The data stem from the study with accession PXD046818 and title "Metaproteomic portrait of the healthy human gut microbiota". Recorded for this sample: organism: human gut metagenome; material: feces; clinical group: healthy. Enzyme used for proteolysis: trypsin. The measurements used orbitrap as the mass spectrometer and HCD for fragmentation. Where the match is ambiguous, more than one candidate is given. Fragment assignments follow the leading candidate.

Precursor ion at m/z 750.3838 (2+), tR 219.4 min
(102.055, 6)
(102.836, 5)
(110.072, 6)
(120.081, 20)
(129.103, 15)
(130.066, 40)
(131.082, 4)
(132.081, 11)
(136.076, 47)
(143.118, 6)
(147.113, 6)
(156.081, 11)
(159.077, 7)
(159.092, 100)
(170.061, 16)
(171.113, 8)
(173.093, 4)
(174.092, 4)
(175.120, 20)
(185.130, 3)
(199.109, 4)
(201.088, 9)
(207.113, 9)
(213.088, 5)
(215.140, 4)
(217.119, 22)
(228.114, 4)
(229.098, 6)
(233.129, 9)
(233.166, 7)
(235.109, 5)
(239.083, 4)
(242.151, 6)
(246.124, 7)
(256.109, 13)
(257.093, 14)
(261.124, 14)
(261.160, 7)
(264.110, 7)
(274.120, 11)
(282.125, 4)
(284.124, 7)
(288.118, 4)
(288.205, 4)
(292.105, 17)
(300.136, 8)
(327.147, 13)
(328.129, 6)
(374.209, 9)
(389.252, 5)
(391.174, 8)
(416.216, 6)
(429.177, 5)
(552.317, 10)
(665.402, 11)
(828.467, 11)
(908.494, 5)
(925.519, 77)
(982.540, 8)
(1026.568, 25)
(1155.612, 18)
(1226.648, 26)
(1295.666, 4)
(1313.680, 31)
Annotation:
* 102.06 = immonium E
* 131.08 = int. SA-CO
* 136.08 = immonium Y
* 159.08 = int. SA
* 159.09 = immonium W
* 171.11 = int. TP-CO
* 173.09 = int. AE-CO
* 175.12 = y1
* 199.11 = int. TP
* 201.09 = int. AE
* 215.14 = int. TL
* 233.13 = int. PY-CO
* 246.12 = a2
* 256.11 = b2-H2O
* 261.12 = int. PY
* 274.12 = b2
* 288.21 = y2
* 327.15 = b3-H2O
* 374.21 = int. PYL
* 389.25 = y3
* 552.32 = y4
* 665.40 = y5
* 828.47 = y6
* 908.49 = y7-NH3
* 925.52 = y7
* 1026.57 = y8
* 1155.61 = y9
* 1226.65 = y10
* 1295.67 = y11-H2O
* 1313.68 = y11
Likeliest peptide: WSAETPYLYTLR
ID confidence: high, 99%
Modifications: none; Chemical formula: C71H102N16O20; Precursor mass error: +4.9 ppm; Share of listed intensity explained: 62%; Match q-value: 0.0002; Stretches of unproven order: none